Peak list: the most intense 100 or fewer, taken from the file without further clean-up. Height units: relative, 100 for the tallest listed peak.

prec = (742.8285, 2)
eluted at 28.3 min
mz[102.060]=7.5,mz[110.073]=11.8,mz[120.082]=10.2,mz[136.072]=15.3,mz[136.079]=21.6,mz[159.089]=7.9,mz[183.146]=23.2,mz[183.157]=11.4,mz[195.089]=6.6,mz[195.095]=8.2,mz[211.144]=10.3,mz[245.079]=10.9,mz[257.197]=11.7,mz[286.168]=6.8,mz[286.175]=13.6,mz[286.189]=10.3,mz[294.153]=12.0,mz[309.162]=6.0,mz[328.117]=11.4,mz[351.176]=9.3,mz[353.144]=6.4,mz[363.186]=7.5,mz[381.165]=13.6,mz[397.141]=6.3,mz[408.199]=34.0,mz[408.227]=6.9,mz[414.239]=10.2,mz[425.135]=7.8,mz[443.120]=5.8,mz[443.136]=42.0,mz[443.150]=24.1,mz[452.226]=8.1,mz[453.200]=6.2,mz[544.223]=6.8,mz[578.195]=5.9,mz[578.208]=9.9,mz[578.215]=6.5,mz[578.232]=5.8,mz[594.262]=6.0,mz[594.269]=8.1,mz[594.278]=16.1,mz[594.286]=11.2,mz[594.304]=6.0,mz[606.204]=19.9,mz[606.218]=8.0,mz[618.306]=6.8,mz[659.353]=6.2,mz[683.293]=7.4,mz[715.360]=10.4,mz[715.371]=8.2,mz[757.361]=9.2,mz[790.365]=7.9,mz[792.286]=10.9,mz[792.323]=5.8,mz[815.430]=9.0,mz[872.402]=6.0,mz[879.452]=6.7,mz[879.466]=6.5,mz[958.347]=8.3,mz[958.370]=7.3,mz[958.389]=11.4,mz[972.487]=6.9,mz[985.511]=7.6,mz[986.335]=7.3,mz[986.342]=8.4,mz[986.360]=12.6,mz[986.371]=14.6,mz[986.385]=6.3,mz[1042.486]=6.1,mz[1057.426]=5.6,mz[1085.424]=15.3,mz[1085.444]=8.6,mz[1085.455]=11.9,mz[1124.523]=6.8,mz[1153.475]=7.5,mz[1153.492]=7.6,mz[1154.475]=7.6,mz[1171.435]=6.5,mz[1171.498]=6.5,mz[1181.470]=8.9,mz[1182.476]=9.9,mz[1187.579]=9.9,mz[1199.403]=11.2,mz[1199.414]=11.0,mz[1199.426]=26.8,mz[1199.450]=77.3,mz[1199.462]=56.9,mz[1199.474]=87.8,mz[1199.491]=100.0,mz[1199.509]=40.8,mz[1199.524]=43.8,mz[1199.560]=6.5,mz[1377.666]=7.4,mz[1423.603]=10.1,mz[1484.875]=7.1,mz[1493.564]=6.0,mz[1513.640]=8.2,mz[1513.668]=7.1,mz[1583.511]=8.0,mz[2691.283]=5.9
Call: [-17.0265]-QSEDYWGHVNPIG, 0.99
Monoisotopic mass: 1483.6368 Da; Precursor error: +3.8 ppm; Cleavages seen: 7 of 12; Taxon: Homo sapiens; Residues the ladder does not order: Q1-E3, G7-H8, P11-G13
Annotated peaks:
| m/z | ion |
|---|---|
| 110.073 | imm. H |
| 159.089 | imm. W |
| 286.175 | y3+ |
| 328.117 | b3+ |
| 425.135 | b4-H2O+ |
| 443.136 | b4+ |
| 578.208 | a5+ |
| 606.204 | b5+ |
| 792.286 | b6+ |
| 879.452 | y8+ |
| 958.370 | a8+ |
| 986.360 | b8+ |
| 1085.424 | b9+ |
| 1181.470 | b10-H2O+ |
| 1182.476 | b10-H2O+ M+1 |
| 1199.474 | b10+ |

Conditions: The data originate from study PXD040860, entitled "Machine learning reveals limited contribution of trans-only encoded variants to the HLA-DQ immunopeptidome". This sample is of Homo sapiens origin. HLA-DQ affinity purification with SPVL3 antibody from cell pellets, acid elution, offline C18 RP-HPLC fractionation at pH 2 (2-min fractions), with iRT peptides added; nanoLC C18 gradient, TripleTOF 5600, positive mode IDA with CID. The peptides were not produced by a protease digestion step. Instrument used: TripleTOF 5600.